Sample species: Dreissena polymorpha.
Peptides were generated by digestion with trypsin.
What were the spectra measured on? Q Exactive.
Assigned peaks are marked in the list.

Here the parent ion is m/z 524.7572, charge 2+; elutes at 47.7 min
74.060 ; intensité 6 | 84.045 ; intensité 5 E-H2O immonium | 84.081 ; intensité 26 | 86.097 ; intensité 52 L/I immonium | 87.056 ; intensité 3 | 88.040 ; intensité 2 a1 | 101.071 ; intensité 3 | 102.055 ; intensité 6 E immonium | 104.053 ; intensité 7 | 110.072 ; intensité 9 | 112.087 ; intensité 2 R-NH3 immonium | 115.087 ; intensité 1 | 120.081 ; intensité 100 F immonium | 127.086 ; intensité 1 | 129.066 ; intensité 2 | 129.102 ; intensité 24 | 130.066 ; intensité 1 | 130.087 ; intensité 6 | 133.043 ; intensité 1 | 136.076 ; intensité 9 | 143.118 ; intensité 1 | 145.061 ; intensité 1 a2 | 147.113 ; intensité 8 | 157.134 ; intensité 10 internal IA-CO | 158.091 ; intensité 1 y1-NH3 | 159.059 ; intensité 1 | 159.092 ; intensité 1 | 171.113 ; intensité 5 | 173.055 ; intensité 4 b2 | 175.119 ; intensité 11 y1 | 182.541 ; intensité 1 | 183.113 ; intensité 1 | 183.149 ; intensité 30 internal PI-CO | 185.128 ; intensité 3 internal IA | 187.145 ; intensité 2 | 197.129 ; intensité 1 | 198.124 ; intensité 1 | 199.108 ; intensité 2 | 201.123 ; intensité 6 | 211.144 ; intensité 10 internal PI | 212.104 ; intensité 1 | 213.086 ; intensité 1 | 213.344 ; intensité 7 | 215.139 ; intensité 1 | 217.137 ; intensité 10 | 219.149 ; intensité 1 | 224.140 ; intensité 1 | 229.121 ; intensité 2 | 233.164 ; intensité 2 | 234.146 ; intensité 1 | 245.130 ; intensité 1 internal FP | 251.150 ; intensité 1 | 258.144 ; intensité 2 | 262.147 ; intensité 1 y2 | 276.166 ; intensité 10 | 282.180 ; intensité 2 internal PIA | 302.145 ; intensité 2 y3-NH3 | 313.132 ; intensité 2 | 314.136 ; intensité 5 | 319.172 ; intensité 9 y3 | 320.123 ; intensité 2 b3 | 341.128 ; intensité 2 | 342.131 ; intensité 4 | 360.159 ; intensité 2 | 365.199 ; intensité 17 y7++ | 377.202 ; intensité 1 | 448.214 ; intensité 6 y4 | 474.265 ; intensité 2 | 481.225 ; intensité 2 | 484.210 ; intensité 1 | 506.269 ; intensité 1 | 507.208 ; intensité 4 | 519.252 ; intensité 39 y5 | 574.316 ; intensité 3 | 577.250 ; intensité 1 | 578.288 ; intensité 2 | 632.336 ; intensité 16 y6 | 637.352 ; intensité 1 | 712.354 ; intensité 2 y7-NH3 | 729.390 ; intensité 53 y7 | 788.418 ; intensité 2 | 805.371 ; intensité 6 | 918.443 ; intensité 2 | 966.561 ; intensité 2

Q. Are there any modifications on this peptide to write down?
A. None to report.

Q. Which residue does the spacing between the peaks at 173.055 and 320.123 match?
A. That is a gap of 147.068, so it matches phenylalanine (F) (residue mass 147.068).

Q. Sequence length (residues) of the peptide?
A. Residues: 10.

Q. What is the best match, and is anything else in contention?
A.
* DGFPIAEGSR, 0.99

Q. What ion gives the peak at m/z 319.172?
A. It is y3 at m/z 319.172: the last 3 residues (GSR), charge 1+.

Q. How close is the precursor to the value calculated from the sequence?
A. Computed m/z 524.7565, giving +1.3 ppm error.

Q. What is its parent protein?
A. Carbonic anhydrase (DPMN_170993, A0A9D4DYE4), residues 17 to 26.